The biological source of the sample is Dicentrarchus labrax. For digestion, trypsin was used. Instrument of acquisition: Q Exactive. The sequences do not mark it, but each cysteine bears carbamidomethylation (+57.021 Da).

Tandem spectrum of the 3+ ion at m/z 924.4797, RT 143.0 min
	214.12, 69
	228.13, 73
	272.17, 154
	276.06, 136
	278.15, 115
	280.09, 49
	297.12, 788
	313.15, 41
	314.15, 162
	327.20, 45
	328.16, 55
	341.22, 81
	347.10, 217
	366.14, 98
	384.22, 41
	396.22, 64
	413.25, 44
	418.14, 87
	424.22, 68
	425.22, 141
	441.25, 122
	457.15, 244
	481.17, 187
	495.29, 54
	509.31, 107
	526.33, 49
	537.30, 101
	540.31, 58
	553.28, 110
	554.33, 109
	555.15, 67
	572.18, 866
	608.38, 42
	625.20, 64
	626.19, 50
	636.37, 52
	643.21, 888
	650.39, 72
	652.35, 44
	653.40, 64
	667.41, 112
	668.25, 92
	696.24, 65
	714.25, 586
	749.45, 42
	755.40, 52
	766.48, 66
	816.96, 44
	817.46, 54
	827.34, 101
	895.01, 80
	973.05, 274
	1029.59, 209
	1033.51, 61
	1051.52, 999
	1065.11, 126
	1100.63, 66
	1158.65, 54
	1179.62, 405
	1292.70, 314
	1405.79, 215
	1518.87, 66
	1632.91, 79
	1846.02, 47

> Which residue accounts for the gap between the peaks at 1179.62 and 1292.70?
Subtraction gives 113.08, which matches the residue mass of leucine or isoleucine (L/I) (113.08).

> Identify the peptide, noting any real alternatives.
(-17.03)-QGQCDAALVGGVNLLLKPNTSVQFMK (99%)

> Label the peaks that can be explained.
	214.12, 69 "internal VN"
	228.13, 73 "internal NL"
	272.17, 154 "?"
	276.06, 136 "internal CD"
	278.15, 115 "y2"
	280.09, 49 "b3-17"
	297.12, 788 "b3"
	313.15, 41 "internal PNT"
	314.15, 162 "?"
	327.20, 45 "internal VNL"
	328.16, 55 "internal GGVN"
	341.22, 81 "internal NLL"
	347.10, 217 "internal CDA"
	366.14, 98 "?"
	384.22, 41 "internal GVNL"
	396.22, 64 "?"
	413.25, 44 "?"
	418.14, 87 "internal CDAA"
	424.22, 68 "?"
	425.22, 141 "y3"
	441.25, 122 "internal KPNT"
	457.15, 244 "b4"
	481.17, 187 "?"
	495.29, 54 "?"
	509.31, 107 "?"
	526.33, 49 "?"
	537.30, 101 "?"
	540.31, 58 "?"
	553.28, 110 "y4"
	554.33, 109 "?"
	555.15, 67 "b5-17"
	572.18, 866 "b5"
	608.38, 42 "?"
	625.20, 64 "b6-18"
	626.19, 50 "b6-17"
	636.37, 52 "?"
	643.21, 888 "b6"
	650.39, 72 "?"
	652.35, 44 "y5"
	653.40, 64 "?"
	667.41, 112 "?"
	668.25, 92 "?"
	696.24, 65 "b7-18"
	714.25, 586 "b7"
	749.45, 42 "?"
	755.40, 52 "?"
	766.48, 66 "?"
	816.96, 44 "y14^2"
	817.46, 54 "y14^2 iso1"
	827.34, 101 "b8"
	895.01, 80 "y16^2"
	973.05, 274 "y18^2"
	1029.59, 209 "y19^2"
	1033.51, 61 "y9-18"
	1051.52, 999 "y9"
	1065.11, 126 "y20^2"
	1100.63, 66 "y21^2"
	1158.65, 54 "?"
	1179.62, 405 "y10"
	1292.70, 314 "y11"
	1405.79, 215 "y12"
	1518.87, 66 "y13"
	1632.91, 79 "y14"
	1846.02, 47 "y17"

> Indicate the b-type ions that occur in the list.
b3, b4, b5, b6, b7 and b8.